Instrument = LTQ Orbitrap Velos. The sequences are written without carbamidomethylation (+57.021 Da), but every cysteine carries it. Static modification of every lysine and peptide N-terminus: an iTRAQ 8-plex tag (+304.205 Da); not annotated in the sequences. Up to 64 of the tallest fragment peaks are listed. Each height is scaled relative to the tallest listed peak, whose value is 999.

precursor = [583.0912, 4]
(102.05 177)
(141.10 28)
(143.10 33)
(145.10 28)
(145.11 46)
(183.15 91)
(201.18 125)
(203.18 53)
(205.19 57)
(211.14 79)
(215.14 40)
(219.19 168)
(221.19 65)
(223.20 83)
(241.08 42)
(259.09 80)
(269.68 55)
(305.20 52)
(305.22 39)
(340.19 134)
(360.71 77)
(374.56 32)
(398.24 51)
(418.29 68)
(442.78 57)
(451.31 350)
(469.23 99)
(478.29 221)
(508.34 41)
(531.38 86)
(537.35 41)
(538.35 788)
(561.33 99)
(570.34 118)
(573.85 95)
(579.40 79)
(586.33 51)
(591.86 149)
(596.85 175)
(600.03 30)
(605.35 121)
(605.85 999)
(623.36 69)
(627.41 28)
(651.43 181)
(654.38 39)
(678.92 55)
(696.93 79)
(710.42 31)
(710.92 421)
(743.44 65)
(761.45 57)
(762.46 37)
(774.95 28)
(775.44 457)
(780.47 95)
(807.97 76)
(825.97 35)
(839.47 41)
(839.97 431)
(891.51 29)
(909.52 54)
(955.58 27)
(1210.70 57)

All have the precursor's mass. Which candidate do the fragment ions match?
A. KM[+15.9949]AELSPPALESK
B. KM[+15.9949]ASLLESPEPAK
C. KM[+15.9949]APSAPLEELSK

C; KM[+15.9949]APSAPLEELSK.

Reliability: 99%
Ions assigned:
ion	m/z
imm(E)	102.05
internal PL-CO	183.15
internal PL	211.14
internal EE-H2O	241.08
internal EE	259.09
y2²⁺	269.68
whole tag	305.22
internal PLE	340.19
b2²⁺	442.78
y1	451.31
internal PLEE	469.23
b3²⁺	478.29
y2	538.35
b5-H2O²⁺	561.33
b5²⁺	570.34
b6-H2O²⁺	596.85
b6²⁺	605.85
y3	651.43
b7²⁺	654.38
b8²⁺	710.92
y4-H2O	762.46
b9²⁺	775.44
y4	780.47
b10²⁺	839.97
y5-H2O	891.51
y5	909.52
b3	955.58
b6	1210.70